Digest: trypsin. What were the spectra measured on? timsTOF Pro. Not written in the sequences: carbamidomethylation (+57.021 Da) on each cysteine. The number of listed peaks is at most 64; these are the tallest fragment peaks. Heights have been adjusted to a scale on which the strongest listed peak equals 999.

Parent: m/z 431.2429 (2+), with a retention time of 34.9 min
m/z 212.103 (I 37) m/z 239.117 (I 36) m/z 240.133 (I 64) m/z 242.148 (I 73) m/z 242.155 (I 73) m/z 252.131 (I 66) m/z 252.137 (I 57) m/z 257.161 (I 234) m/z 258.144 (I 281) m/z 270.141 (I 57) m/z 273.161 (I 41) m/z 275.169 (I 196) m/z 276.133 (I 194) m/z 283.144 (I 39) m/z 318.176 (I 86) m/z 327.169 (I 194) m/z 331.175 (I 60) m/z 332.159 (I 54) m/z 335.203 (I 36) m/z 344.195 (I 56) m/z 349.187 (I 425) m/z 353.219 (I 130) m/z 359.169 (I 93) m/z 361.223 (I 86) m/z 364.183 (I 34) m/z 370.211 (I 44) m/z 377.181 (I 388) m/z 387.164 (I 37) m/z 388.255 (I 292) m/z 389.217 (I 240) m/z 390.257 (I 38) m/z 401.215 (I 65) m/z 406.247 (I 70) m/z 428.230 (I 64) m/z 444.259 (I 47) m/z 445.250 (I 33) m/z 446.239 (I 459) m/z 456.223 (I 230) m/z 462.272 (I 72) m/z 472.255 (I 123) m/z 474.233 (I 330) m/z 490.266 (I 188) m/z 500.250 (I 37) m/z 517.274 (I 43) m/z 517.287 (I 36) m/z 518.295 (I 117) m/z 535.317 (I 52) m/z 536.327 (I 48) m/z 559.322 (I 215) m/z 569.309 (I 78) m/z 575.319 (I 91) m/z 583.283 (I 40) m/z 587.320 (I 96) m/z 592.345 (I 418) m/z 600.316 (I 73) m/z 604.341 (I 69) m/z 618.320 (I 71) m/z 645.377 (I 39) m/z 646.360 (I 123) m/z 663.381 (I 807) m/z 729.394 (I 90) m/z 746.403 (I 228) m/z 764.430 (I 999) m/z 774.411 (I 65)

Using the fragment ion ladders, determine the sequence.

The precursor, m/z 431.2429 with charge state 2+, has neutral mass 860.471 Da.

Here is the y series, read from the C-terminus and starting from water plus a proton (19.018):
y2 275.169: +256.151 = maybe K + Q; order not shown
y3 388.255: +113.086 = L/I
y4 535.317: +147.062 = F
y5 592.345: +57.028 = G
y6 663.381: +71.036 = A
y7 764.430: +101.049 = T
What is left from the last y ion to MH+: 97.05 = P

b-ion ladder, read starting at the N-terminus, from a single proton (1.007):
b? 270.141: +269.134 = a gap (residues unknown)
b? 327.169: +57.028 = G
b? 474.233: +147.064 = F
b? 587.320: +113.087 = L/I
From the final b ion to the whole peptide (MH+ minus water): 256.15 = maybe K + Q; order not shown

Reading, N- to C-terminus: PTAGFL[256.151] (unresolved stretches are given as masses). L stands for leucine or isoleucine, which have the same mass.

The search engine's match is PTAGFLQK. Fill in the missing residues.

QK accounts for the 256.151 gap (calc. 256.154).
Whole peptide: calculated 860.476 Da, measured 860.471.

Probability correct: 99%
Assignments:
ion	m/z
a3	242.148
b3-H2O	252.137
y2-H2O	257.161
y2-NH3	258.144
b3	270.141
y2	275.169
AGF internal	276.133
b4	327.169
TAGF internal	377.181
y3	388.255
FLQ internal	389.217
a5	446.239
b5-H2O	456.223
b5	474.233
y4-NH3	518.295
y4	535.317
a6	559.322
b6-H2O	569.309
y5-NH3	575.319
b6	587.320
y5	592.345
y6-NH3	646.360
y6	663.381
y7	764.430